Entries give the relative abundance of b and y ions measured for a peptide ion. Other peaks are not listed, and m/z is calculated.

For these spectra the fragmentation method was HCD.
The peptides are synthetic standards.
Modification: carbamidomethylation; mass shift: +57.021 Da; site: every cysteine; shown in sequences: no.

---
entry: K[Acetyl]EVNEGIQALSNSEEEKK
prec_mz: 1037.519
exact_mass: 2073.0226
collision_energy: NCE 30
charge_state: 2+
x: [147.113, 275.208, 300.155, 399.224, 404.250, 513.267, 533.293, 642.309, 662.336, 663.338, 699.331, 749.368, 812.415, 838.410, 863.411, 887.945, 940.473, 950.443, 1011.511, 1063.527, 1124.595, 1134.564, 1262.622, 1375.706, 1432.728, 1561.770, 1675.813, 1774.882]
y: [9, 24, 100, 70, 12, 29, 16, 46, 5, 3, 20, 20, 17, 11, 28, 16, 12, 91, 18, 42, 5, 57, 65, 12, 51, 17, 21, 9]
label: ["y1", "y2", "b2", "b3", "y3", "b4", "y4", "b5", "y5", "b12++", "b6", "y6", "b7", "y15++", "y7", "y16++", "b8", "y8", "b9", "y9", "b10", "y10", "y11", "y12", "y13", "y14", "y15", "y16"]

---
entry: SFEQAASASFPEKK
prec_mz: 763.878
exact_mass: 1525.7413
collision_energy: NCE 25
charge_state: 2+
x: [147.113, 235.108, 275.208, 364.150, 492.209, 501.303, 563.246, 582.306, 634.283, 646.828, 648.372, 720.362, 721.315, 735.404, 792.352, 806.441, 879.384, 893.473, 964.510, 1026.453, 1035.547, 1163.605, 1252.548, 1292.648]
y: [16, 37, 24, 26, 18, 71, 37, 23, 21, 63, 16, 10, 9, 34, 12, 30, 8, 80, 100, 7, 77, 25, 3, 14]
label: ["y1", "b2", "y2", "b3", "b4", "y4", "b5", "y11++", "b6", "y12++", "y5", "y13++", "b7", "y6", "b8", "y7", "b9", "y8", "y9", "b10", "y10", "y11", "b12", "y12"]

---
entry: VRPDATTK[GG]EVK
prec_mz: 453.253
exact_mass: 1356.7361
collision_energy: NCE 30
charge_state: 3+
x: [147.113, 234.632, 246.181, 256.177, 270.150, 309.184, 320.674, 359.708, 371.198, 375.224, 410.232, 445.751, 468.257, 492.267, 539.294, 551.791, 556.788, 606.323, 617.362, 629.841, 640.341, 718.409, 741.389, 819.457, 890.494, 1005.521, 1112.569]
y: [34, 6, 39, 16, 7, 2, 8, 12, 1, 18, 5, 2, 88, 2, 100, 2, 3, 1, 53, 4, 30, 66, 14, 11, 1, 1, 1]
label: ["y1", "b4++", "y2", "b2", "b5++", "y4++", "b6++", "y5++", "b7++", "y3", "y6++", "y7++", "b4", "b8++", "b5", "y9++", "b9++", "b10++", "y4", "y10++", "b6", "y5", "b7", "y6", "y7", "y8", "b9"]

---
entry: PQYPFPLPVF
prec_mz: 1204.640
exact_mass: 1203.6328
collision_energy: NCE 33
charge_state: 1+
x: [226.119, 265.155, 362.207, 389.182, 475.292, 486.235, 572.344, 633.303, 719.413, 730.356, 816.465, 843.440, 940.493, 979.529, 1039.561]
y: [87, 7, 100, 89, 5, 27, 41, 35, 10, 14, 32, 24, 4, 21, 5]
label: ["b2", "y2", "y3", "b3", "y4", "b4", "y5", "b5", "y6", "b6", "y7", "b7", "b8", "y8", "b9"]

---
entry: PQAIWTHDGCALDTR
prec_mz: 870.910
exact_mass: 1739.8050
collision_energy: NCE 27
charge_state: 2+
x: [175.119, 226.119, 276.167, 297.156, 410.240, 596.319, 722.836, 758.354, 792.367, 834.426, 907.394, 949.453, 1044.453, 1145.500, 1331.580, 1444.664, 1465.653, 1515.701]
y: [10, 28, 100, 59, 38, 10, 10, 21, 31, 10, 21, 21, 45, 72, 72, 10, 41, 31]
label: ["y1", "b2", "y2", "b3", "b4", "b5", "y12++", "y13++", "y7", "b7", "y8", "b8", "y9", "y10", "y11", "y12", "b13", "y13"]

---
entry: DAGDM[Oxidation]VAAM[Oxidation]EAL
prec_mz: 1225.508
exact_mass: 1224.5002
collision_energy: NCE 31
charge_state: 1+
x: [244.093, 359.120, 479.217, 506.155, 605.224, 676.261, 747.298, 894.333, 1023.376, 1094.413]
y: [17, 30, 28, 44, 56, 100, 98, 38, 36, 25]
label: ["b3", "b4", "y4", "b5", "b6", "b7", "b8", "b9", "b10", "b11"]

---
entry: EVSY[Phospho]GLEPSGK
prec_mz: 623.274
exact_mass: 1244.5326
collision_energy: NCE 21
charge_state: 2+
x: [147.113, 204.134, 229.118, 291.166, 316.150, 388.219, 465.702, 509.218, 517.262, 558.752, 559.180, 630.346, 687.367, 729.286, 858.328, 930.397, 1017.429]
y: [2, 3, 13, 2, 2, 70, 1, 100, 18, 3, 1, 3, 20, 3, 10, 9, 33]
label: ["y1", "y2", "b2", "y3", "b3", "y4", "y8++", "y9++", "y5", "y10++", "b4", "y6", "y7", "b6", "b7", "y8", "y9"]

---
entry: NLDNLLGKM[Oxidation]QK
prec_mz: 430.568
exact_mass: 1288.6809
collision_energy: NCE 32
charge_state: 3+
x: [147.113, 228.134, 275.171, 304.165, 343.161, 360.707, 417.249, 422.207, 474.271, 531.784, 550.302, 607.323, 720.407]
y: [4, 4, 1, 5, 6, 3, 3, 4, 100, 7, 2, 11, 6]
label: ["y1", "b2", "y2", "y5++", "b3", "y6++", "y7++", "y3", "y8++", "y9++", "y4", "y5", "y6"]

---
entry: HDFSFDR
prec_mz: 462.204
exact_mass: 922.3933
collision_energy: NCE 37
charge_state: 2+
x: [175.119, 253.093, 290.146, 400.162, 437.214, 487.194, 524.246, 671.315, 749.289, 786.342]
y: [100, 77, 6, 4, 7, 4, 22, 83, 1, 70]
label: ["y1", "b2", "y2", "b3", "y3", "b4", "y4", "y5", "b6", "y6"]

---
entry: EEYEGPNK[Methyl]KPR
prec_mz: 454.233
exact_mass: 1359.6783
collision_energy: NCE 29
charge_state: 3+
x: [175.119, 259.092, 271.692, 272.172, 377.240, 400.267, 405.751, 470.272, 542.377, 551.804, 616.325, 810.494]
y: [1, 3, 1, 3, 9, 2, 100, 51, 1, 72, 6, 2]
label: ["y1", "b2", "y4++", "y2", "y6++", "y3", "y7++", "y8++", "y4", "y9++", "y10++", "y7"]

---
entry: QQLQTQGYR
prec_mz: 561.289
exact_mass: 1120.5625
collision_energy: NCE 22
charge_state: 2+
x: [175.119, 257.124, 338.182, 370.208, 376.688, 395.204, 433.230, 523.262, 624.310, 752.369, 865.453]
y: [17, 27, 7, 23, 10, 50, 30, 40, 100, 53, 50]
label: ["y1", "b2", "y2", "b3", "y6++", "y3", "y7++", "y4", "y5", "y6", "y7"]